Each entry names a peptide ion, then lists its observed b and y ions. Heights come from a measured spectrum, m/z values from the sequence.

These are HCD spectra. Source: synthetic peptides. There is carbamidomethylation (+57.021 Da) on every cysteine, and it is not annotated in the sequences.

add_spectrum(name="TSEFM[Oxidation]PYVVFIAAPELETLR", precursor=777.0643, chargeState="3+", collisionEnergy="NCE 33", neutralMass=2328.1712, peaks=[(175.119, 18, "y1"), (189.087, 2, "b2"), (288.203, 17, "y2"), (318.130, 3, "b3"), (389.251, 8, "y3"), (429.240, 24, "y7++"), (464.759, 2, "y8++"), (465.198, 3, "b4"), (518.293, 5, "y4"), (612.233, 7, "b5"), (631.377, 17, "y5"), (760.420, 10, "y6"), (857.473, 100, "y7"), (859.480, 4, "y15++"), (872.349, 6, "b7"), (928.510, 33, "y8"), (971.418, 22, "b8"), (999.547, 46, "y9"), (1070.486, 31, "b9"), (1112.631, 12, "y10"), (1217.555, 13, "b10"), (1259.699, 7, "y11")])

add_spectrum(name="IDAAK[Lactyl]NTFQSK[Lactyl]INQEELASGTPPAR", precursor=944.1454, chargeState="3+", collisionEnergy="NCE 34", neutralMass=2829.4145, peaks=[(175.119, 23, "y1"), (229.118, 12, "b2"), (246.156, 2, "y2"), (300.155, 17, "b3"), (343.209, 5, "y3"), (371.193, 10, "b4"), (440.262, 100, "y4"), (541.309, 14, "y5"), (571.309, 11, "b5"), (598.331, 38, "y6"), (685.352, 69, "b6"), (685.363, 69, "y7"), (756.400, 60, "y8"), (786.399, 10, "b7"), (869.484, 31, "y9"), (933.468, 8, "b8"), (998.527, 35, "y10"), (1061.526, 7, "b9"), (1127.569, 23, "y11"), (1130.564, 5, "y20++"), (1148.558, 8, "b10"), (1255.628, 9, "y12"), (1348.674, 4, "b11"), (1369.671, 24, "y13"), (1461.758, 4, "b12"), (1482.755, 9, "y14")])

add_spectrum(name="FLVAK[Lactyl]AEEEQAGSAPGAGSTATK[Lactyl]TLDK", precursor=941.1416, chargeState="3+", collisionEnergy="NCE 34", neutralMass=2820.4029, peaks=[(147.113, 34, "y1"), (261.160, 33, "b2"), (262.140, 15, "y2"), (360.228, 13, "b3"), (431.265, 15, "b4"), (476.271, 20, "y4"), (631.381, 20, "b5"), (644.825, 9, "b11++"), (659.846, 68, "y13++"), (695.365, 10, "y14++"), (702.419, 15, "b6"), (777.435, 18, "y6"), (831.461, 11, "b7"), (960.504, 20, "b8"), (1036.552, 13, "y9"), (1073.519, 8, "b22++"), (1089.546, 18, "b9"), (1093.573, 29, "y10"), (1164.611, 18, "y11"), (1173.577, 17, "b23++"), (1221.632, 21, "y12"), (1280.642, 13, "b25++"), (1281.132, 12, "y25++"), (1288.642, 9, "b11"), (1318.685, 100, "y13")])

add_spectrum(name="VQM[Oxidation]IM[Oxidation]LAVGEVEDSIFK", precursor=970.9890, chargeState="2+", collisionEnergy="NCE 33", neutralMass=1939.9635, peaks=[(147.113, 41, "y1"), (228.134, 100, "b2"), (294.181, 58, "y2"), (375.170, 87, "b3"), (407.265, 12, "y3"), (488.254, 23, "b4"), (494.297, 47, "y4"), (609.324, 29, "y5"), (635.289, 10, "b5"), (738.367, 30, "y6"), (819.410, 11, "b7"), (837.435, 26, "y7"), (966.478, 10, "y8"), (1023.499, 97, "y9"), (1122.568, 54, "y10"), (1193.605, 56, "y11"), (1306.689, 38, "y12"), (1453.724, 15, "y13"), (1566.808, 7, "y14")])

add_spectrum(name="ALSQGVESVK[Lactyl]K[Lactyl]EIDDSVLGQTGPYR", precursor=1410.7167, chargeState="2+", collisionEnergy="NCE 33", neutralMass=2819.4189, peaks=[(175.119, 25, "y1"), (185.128, 17, "b2"), (492.257, 56, "y4"), (593.304, 62, "y5"), (721.363, 15, "y6"), (778.384, 98, "y7"), (891.468, 58, "y8"), (990.537, 23, "y9"), (1077.569, 100, "y10"), (1192.596, 68, "y11"), (1193.603, 24, "b22++"), (1307.623, 76, "y12"), (1420.707, 61, "y13"), (1549.749, 53, "y14"), (1749.865, 51, "y15"), (1949.981, 32, "y16")])

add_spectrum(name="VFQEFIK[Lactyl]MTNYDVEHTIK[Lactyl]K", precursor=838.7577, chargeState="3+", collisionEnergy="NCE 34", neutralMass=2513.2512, peaks=[(147.113, 31, "y1"), (247.144, 58, "b2"), (347.229, 100, "y2"), (349.713, 5, "y5++"), (375.203, 48, "b3"), (460.313, 25, "y3"), (463.769, 4, "y7++"), (504.245, 24, "b4"), (521.282, 4, "y8++"), (561.361, 49, "y4"), (602.814, 9, "y9++"), (651.314, 17, "b5"), (659.836, 12, "y10++"), (698.420, 62, "y5"), (710.359, 24, "y11++"), (764.398, 7, "b6"), (775.880, 44, "y12++"), (794.871, 4, "b12++"), (827.462, 50, "y6"), (875.938, 51, "y13++"), (926.531, 43, "y7"), (932.480, 18, "y14++"), (977.456, 3, "b15++"), (1006.014, 15, "y15++"), (1041.557, 67, "y8"), (1070.535, 9, "y16++"), (1204.621, 58, "y9"), (1318.664, 53, "y10"), (1419.711, 92, "y11"), (1550.752, 82, "y12"), (1750.868, 21, "y13"), (1863.952, 4, "y14")])

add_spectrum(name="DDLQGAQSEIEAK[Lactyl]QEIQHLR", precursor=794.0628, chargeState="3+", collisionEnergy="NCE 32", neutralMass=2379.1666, peaks=[(175.119, 100, "y1"), (231.061, 31, "b2"), (277.164, 18, "y4++"), (288.203, 46, "y2"), (344.145, 48, "b3"), (425.262, 39, "y3"), (472.204, 6, "b4"), (553.320, 22, "y4"), (597.833, 12, "y9++"), (666.405, 32, "y5"), (718.896, 23, "y11++"), (728.321, 2, "b7"), (783.418, 20, "y12++"), (795.447, 44, "y6"), (826.934, 35, "y13++"), (857.892, 14, "b15++"), (914.434, 2, "b16++"), (923.506, 22, "y7"), (954.992, 42, "y16++"), (978.463, 3, "b17++"), (1019.022, 20, "y17++"), (1075.564, 7, "y18++"), (1123.622, 18, "y8"), (1133.077, 2, "y19++"), (1186.522, 6, "b11"), (1194.659, 33, "y9"), (1323.702, 28, "y10"), (1436.786, 8, "y11"), (1565.828, 1, "y12"), (1652.860, 1, "y13")])

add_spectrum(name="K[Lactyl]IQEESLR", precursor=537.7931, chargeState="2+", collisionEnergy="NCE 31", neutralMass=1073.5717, peaks=[(175.119, 22, "y1"), (252.642, 1, "y4++"), (288.203, 5, "y2"), (314.207, 19, "b2"), (375.235, 12, "y3"), (381.193, 1, "y6++"), (394.195, 1, "b6++"), (437.735, 1, "y7++"), (442.266, 6, "b3"), (504.278, 14, "y4"), (571.309, 2, "b4"), (633.320, 25, "y5"), (700.351, 1, "b5"), (761.379, 100, "y6"), (787.383, 1, "b6"), (874.463, 19, "y7")])

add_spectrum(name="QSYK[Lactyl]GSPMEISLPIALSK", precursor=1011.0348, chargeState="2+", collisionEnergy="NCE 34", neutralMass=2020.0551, peaks=[(147.113, 10, "y1"), (216.098, 14, "b2"), (234.145, 24, "y2"), (347.229, 17, "y3"), (379.161, 22, "b3"), (418.266, 28, "y4"), (531.350, 3, "y5"), (579.277, 3, "b4"), (597.279, 2, "b10++"), (628.403, 100, "y6"), (636.299, 2, "b5"), (649.873, 2, "y12++"), (723.331, 3, "b6"), (741.487, 13, "y7"), (828.519, 20, "y8"), (941.603, 10, "y9"), (1070.646, 8, "y10"), (1201.686, 4, "y11"), (1298.739, 33, "y12"), (1385.771, 5, "y13"), (1442.792, 12, "y14"), (1642.908, 3, "y15"), (1805.972, 2, "y16")])